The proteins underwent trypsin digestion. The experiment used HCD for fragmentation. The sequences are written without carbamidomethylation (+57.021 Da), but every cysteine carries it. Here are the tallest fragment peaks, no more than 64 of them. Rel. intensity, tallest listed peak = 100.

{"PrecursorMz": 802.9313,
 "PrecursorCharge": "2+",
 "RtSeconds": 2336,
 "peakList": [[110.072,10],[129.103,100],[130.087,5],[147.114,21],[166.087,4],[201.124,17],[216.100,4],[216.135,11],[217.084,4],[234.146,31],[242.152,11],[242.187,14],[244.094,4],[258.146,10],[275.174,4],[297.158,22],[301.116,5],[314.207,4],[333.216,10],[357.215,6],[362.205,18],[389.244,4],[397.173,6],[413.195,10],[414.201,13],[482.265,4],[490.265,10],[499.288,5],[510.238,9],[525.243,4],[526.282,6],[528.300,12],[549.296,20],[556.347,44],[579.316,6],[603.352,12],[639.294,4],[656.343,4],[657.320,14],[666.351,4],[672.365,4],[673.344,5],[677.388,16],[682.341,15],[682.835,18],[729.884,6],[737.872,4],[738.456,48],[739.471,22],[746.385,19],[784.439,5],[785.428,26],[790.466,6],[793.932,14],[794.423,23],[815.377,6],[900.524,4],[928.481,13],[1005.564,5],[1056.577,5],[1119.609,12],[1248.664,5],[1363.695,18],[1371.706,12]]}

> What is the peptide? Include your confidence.
LKDENSQLKSEVSK [high, 99%]

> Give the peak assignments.
129.103 (y1-H2O), 234.146 (y2), 794.423 (p-NH3^2+), 147.114 (y1), 549.296 (y5), 746.385 (y13^2+), 1363.695 (y12), 677.388 (y6), 682.341 (y12^2+), 793.932 (p-H2O^2+), 242.187 (b2), 928.481 (b8), 1119.609 (y10), 1371.706 (b12), 216.135 (y2-H2O), 333.216 (y3), 729.884 (b13^2+), 357.215 (b3), 790.466 (y7), 1056.577 (b9), 1005.564 (y9), 1248.664 (y11), 130.087 (y1-NH3), 673.344 (y12-H2O^2+), 737.872 (y13-NH3^2+), 900.524 (y8-H2O)

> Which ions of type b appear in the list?
b2, b3, b8, b9, b12 and b13.

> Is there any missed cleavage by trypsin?
2 skipped, after K2 and K9.